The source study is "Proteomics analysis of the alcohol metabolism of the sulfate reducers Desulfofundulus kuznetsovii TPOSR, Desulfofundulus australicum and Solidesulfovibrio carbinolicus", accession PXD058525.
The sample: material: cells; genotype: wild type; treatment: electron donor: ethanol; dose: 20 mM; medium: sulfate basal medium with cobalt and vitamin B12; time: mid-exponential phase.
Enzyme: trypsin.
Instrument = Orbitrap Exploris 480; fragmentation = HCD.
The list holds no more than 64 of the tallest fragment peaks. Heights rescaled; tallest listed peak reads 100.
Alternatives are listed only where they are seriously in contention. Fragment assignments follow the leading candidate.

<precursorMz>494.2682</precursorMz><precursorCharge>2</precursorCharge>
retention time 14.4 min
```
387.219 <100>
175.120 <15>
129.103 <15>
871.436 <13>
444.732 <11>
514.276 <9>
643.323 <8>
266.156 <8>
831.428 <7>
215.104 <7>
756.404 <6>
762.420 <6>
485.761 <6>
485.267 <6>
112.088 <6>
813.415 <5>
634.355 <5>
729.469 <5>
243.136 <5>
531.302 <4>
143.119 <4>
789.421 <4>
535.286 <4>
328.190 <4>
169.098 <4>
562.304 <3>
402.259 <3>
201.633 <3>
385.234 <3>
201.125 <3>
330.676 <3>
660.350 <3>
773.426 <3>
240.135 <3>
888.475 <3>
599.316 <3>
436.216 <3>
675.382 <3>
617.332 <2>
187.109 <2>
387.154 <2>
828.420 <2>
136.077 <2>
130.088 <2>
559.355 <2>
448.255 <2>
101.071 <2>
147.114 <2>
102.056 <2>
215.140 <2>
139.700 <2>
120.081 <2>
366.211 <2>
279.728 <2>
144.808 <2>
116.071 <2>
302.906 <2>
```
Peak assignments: y1 at 175.120, y3 at 402.259, y4 at 531.302, y4++ at 266.156, y5 at 660.350, y5++ at 330.676, y6 at 773.426, y6++ at 387.219, y7++ at 444.732, b2 at 215.104, b3 at 328.190, b7 at 813.415, y3-NH3 at 385.234, y4-NH3 at 514.276, y5-NH3 at 643.323, y6-NH3 at 756.404, y7-NH3 at 871.436, y7-NH3++ at 436.216, a2 at 187.109, precursor-H2O++ at 485.267, LE-CO internal at 215.140, LE internal at 243.136, E immonium at 102.056, R-NH3 immonium at 112.088
What it could be:
1. VDLEEARR: 99%
Modified residues: none
Molecular formula: C40H70N14O15
Theoretical neutral mass: 986.5145 Da
Precursor error: +7.4 ppm
Source protein: Glycosyl transferase family 1 domain-containing protein (C3Y92_19975, A0A4V0YRF0)
Residues: 152-159
Termini: one end was not made by the enzyme